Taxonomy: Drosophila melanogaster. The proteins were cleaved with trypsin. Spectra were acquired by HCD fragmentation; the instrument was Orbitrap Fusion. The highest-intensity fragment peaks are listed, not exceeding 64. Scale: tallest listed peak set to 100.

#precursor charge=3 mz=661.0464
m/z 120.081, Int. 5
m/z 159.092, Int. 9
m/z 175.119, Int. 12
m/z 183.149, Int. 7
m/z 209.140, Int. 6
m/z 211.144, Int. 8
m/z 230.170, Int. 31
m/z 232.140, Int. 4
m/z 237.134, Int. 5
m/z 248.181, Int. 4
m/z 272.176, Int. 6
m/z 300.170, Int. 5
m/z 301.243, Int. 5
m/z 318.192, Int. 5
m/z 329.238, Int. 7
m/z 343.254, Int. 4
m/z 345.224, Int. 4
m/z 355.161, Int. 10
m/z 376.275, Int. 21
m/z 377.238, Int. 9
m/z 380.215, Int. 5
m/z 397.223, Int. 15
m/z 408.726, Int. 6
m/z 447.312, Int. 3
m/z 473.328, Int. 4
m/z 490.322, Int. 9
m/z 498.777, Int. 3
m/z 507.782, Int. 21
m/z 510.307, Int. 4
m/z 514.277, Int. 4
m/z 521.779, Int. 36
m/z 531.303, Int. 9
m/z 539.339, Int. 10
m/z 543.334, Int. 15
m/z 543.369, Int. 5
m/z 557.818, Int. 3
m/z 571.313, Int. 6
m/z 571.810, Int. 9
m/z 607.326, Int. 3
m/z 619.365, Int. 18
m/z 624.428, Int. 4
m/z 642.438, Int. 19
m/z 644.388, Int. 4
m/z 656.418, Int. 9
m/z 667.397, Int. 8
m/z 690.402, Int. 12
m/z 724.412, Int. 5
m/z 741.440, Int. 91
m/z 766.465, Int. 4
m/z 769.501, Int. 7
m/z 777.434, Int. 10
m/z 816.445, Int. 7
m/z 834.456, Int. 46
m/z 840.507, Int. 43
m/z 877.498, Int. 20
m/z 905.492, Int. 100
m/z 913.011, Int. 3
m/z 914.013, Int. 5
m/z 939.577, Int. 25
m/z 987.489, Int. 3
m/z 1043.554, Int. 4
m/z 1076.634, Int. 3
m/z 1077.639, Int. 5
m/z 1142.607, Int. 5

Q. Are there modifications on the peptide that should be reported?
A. Yes. To be listed: a TMT 6/10/11-plex tag on the N-terminus.

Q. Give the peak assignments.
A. 175.119 -> y1 +R, 232.140 -> y2 +G, 345.224 -> y3 +I, 531.303 -> y4 +W, 644.388 -> y5 +I, 741.440 -> y6 +P, 840.507 -> y7 +V, 939.577 -> y8 +V, 1076.634 -> y9 +H, 377.238 -> b1 +[TMT6plex]-F, 490.322 -> b2 +L, 619.365 -> b3 +E, 690.402 -> b4 +A, 777.434 -> b5 +S, 834.456 -> b6 +G, 905.492 -> b7 +A, 521.779 -> b8^2 +H, 571.313 -> b9^2 +V, 514.277 -> y4-NH3, 724.412 -> y6-NH3, 816.445 -> b6-H2O, 877.498 -> a7, 183.149 -> int. PI-CO, 209.140 -> int. HV-CO, 211.144 -> int. PI, 237.134 -> int. HV, 272.176 -> int. IW-CO, 300.170 -> int. IW, 397.223 -> int. PIW, 510.307 -> int. PIWI, 120.081 -> imm F, 159.092 -> imm W, 230.170 -> intact tag

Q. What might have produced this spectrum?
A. [TMT6plex]-FLEASGAHVVPIWIGR, probability 99%

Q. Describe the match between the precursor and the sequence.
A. The calculated m/z is 661.0455, so the error is +1.3 ppm.